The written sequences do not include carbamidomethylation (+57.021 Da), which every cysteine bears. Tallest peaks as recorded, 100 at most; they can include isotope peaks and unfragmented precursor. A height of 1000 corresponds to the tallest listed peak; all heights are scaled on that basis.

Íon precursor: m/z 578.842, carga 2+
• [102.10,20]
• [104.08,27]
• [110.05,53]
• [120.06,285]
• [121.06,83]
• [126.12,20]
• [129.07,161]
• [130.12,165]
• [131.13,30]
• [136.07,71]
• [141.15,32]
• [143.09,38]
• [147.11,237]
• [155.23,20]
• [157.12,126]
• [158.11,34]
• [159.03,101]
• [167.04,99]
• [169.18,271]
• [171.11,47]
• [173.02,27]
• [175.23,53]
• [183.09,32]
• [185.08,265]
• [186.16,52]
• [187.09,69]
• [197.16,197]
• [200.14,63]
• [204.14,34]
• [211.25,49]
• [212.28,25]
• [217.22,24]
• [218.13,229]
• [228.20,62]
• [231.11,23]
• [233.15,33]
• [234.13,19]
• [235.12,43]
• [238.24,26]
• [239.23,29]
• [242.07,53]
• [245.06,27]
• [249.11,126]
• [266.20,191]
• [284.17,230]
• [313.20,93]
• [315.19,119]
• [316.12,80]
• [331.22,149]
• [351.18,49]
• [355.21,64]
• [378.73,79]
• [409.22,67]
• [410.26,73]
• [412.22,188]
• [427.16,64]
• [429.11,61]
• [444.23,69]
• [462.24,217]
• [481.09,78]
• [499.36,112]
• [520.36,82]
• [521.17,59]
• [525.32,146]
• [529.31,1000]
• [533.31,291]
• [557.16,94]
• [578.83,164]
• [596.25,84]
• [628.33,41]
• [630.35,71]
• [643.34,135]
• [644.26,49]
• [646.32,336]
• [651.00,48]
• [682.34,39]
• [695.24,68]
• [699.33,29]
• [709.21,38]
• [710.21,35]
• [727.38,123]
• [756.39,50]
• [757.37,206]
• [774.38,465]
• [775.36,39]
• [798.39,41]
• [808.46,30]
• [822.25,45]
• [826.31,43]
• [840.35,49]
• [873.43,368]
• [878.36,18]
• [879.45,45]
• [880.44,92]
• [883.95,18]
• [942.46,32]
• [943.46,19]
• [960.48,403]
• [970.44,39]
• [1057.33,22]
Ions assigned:
104.08,imm. M
129.07,y1-H2O
130.12,y1-NH3
147.11,y1
169.18,a2
197.16,b2
200.14,y2-H2O
218.13,y2
266.20,b3-H2O
284.17,b3
313.20,y3-H2O
331.22,y3
355.21,a4
444.23,y4-H2O
462.24,y4
529.31,y10²⁺
533.31,y5
628.33,y6-H2O
646.32,y6
756.39,y7-H2O
757.37,y7-NH3
774.38,y7
775.36,y7 iso1
808.46,b8-H2O
873.43,y8
942.46,y9-H2O
960.48,y9
What it could be:
1. VPSVQLAMLAK (prob. 0.99)
Formula: C52H93N13O14S; Calculated mass: 1155.6686 Da; Matched intensity: 54%; Cleavages seen: 10 of 10; Measured neutral mass: 1155.669 Da; Residues whose order the peaks leave open: none

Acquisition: Protease for the digest: trypsin. MS instrument: Orbitrap Fusion Lumos. Expect fragment mass errors of up to 0.5 m/z.